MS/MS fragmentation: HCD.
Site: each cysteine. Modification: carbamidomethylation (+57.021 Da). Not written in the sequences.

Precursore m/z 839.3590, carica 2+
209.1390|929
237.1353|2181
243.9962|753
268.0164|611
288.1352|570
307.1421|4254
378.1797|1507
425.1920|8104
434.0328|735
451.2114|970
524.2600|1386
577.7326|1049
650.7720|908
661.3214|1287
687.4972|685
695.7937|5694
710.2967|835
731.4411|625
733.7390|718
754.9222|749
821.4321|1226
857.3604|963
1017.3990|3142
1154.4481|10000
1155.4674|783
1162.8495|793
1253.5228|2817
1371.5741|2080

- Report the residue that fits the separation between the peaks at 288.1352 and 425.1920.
  Spacing 137.0568 -> histidine (H), residue mass 137.0589.

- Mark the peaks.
  * 1154.4481 = y9
* 425.1920 = b3
* 695.7937 = y11²⁺
* 307.1421 = y2
* 1017.3990 = y8
* 1253.5228 = y10
* 237.1353 = int. HV
* 1371.5741 = b11
* 378.1797 = y3
* 524.2600 = b4
* 661.3214 = b5
* 577.7326 = y9²⁺
* 857.3604 = y7
* 209.1390 = int. HV-CO
* 650.7720 = b10²⁺
* 710.2967 = y6
* 288.1352 = b2

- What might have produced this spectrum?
  TWHVHCFTCAACK
Confidence: near certain